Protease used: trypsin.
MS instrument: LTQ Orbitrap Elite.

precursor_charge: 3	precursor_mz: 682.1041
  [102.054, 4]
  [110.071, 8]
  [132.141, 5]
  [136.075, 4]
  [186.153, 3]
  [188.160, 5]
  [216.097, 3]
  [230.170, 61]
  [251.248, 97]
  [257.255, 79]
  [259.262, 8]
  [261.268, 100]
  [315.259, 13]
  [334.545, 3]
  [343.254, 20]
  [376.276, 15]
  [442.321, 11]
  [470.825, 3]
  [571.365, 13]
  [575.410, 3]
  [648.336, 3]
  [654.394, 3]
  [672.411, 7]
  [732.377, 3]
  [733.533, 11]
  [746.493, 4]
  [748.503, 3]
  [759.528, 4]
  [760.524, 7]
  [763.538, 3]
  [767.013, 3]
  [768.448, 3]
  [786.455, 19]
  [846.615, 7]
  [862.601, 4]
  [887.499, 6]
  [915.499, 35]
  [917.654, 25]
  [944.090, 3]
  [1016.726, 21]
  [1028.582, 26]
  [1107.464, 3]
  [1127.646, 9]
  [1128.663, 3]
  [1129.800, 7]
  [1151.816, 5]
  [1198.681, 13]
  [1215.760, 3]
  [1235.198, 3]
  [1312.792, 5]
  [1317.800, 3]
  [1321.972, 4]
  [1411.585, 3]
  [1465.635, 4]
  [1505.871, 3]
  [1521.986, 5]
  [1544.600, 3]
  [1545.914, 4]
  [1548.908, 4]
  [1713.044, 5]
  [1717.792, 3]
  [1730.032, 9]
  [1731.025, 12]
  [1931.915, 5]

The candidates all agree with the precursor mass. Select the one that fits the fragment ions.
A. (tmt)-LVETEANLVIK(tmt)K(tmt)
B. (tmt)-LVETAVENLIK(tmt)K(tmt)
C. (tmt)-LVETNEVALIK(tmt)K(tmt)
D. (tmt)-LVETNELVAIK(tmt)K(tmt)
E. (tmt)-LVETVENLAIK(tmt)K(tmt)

It's D: (tmt)-LVETNELVAIK(tmt)K(tmt).

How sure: 0.99
What each peak is: immonium E 102.054 | tag ion 230.170 | a1+ 315.259 | b1+ 343.254 | y1+ 376.276 | b2+ 442.321 | b3+ 571.365 | b4+ 672.411 | y2+ 733.533 | b5-H2O+ 768.448 | b5+ 786.455 | y3+ 846.615 | a6+ 887.499 | b6+ 915.499 | y4+ 917.654 | y5+ 1016.726 | b7+ 1028.582 | b8+ 1127.646 | y6+ 1129.800 | b9+ 1198.681